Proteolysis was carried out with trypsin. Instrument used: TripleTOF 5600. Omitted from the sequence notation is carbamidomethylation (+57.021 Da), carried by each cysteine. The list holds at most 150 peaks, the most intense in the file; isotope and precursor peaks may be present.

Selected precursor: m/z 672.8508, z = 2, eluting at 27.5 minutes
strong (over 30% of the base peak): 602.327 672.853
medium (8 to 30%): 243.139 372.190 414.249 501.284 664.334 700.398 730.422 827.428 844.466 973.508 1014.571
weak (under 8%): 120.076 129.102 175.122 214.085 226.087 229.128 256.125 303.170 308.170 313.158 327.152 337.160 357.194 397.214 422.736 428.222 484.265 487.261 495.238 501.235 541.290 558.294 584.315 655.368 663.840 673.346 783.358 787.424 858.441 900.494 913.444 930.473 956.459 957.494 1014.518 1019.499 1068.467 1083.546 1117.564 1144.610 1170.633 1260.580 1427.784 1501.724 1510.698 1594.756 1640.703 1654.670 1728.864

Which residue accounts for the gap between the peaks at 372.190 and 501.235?
The interval measures 129.045 and matches glutamate (E), residue mass 129.043.

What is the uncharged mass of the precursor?
1343.687 Da, from (m/z − 1.00728) × 2.

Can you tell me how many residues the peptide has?
Length: 12 residues.

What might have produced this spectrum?
[Gln->pyro-Glu]-QFLENKTSPAAR [99%]

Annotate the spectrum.
175.12 y1, 229.13 y2-NH3, 372.19 b3, 397.21 y4-NH3, 414.25 y4, 422.74 y8²⁺, 487.26 y9²⁺, 501.24 b4, 501.28 y5, 584.32 y6-H2O, 602.33 y6, 663.84 p-H2O²⁺, 664.33 p-NH3²⁺, 672.85 p²⁺, 730.42 y7, 827.43 y8-NH3, 844.47 y8, 913.44 b8-H2O, 973.51 y9

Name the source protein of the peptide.
Keratin 15 (LOC109051528, A0A8C2KGD9), residues 147 to 158; number of other genes with the same peptide: 1.

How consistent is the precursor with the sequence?
With a calculated m/z of 672.8490, the error comes to +2.7 ppm.